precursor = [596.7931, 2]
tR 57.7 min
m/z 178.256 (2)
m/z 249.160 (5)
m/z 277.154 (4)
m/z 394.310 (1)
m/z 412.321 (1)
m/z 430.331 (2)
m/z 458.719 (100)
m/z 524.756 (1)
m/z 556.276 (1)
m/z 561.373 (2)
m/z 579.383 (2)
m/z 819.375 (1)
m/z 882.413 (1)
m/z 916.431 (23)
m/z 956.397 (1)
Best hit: LYPGYNFRY 0.90
Mods: none; Chemical formula: C59H77N13O14; Mass error: +0.3 ppm; Share of listed intensity explained: 90%; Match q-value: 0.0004; Precursor neutral mass: 1191.572 Da
Fragment ions:
- a2, 249.160
- b2, 277.154
- y7^2, 458.719
- y6, 819.375
- y7, 916.431

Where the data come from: The sample comes from Homo sapiens. Sample details: material: brain tumor tissue; clinical group: medulloblastoma; extract: HLA class I immunoprecipitation (W6/32). The peptides were not produced by a protease digestion step. Precursors were fragmented using CID; instrument: Orbitrap Fusion Lumos.